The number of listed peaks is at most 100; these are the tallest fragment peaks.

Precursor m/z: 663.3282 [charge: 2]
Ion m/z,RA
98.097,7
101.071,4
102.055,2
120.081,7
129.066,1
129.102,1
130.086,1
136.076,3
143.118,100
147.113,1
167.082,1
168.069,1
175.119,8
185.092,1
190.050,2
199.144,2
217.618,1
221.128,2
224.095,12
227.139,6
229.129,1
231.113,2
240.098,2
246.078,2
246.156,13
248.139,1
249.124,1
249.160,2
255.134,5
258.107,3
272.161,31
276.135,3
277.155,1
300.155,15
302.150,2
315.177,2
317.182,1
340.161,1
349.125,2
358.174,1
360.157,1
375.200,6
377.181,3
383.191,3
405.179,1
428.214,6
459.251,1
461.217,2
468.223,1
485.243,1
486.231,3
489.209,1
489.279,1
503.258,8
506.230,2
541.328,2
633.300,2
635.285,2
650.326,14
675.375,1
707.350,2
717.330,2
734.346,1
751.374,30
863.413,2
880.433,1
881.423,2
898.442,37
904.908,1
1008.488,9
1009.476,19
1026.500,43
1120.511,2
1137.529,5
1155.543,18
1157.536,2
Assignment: (+57.02)-LEQFTFQEAR
Assignment confidence: 0.85
Alternatives: other (prob. 0.15)
Formula: C59H88N16O19; Monoisotopic mass: 1324.6412 Da; Precursor mass error: +0.5 ppm; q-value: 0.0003; Species: Mus musculus; Measured neutral mass: 1324.642 Da; Order taken from the database: none
Annotated peaks: 101.071 immonium Q; 102.055 immonium E; 120.081 immonium F; 143.118 a1; 175.119 y1; 221.128 int FT-CO; 229.129 y2-NH3; 231.113 int FT-H2O; 240.098 int EQ-H2O; 246.156 y2; 248.139 int QF-CO; 249.124 int FT; 258.107 int EQ; 272.161 a2; 276.135 int QF; 300.155 b2; 358.174 y3-NH3; 375.200 y3; 377.181 int QFT; 405.179 int EQF; 428.214 b3; 485.243 y4-H2O; 486.231 y4-NH3; 503.258 y4; 633.300 y5-NH3; 650.326 y5; 734.346 y6-NH3; 751.374 y6; 880.433 y7-H2O; 881.423 y7-NH3; 898.442 y7; 1008.488 y8-H2O; 1009.476 y8-NH3; 1026.500 y8; 1137.529 y9-H2O; 1155.543 y9

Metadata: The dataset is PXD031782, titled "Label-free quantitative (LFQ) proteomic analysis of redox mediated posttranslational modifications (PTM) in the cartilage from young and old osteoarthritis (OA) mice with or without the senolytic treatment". The sample was prepared from Mus musculus. The sample: strain: C57BL/6; material: knee joint cartilage; health: osteoarthritis (anterior cruciate ligament transection). Enzyme: trypsin. Instrument for these spectra: Q Exactive HF.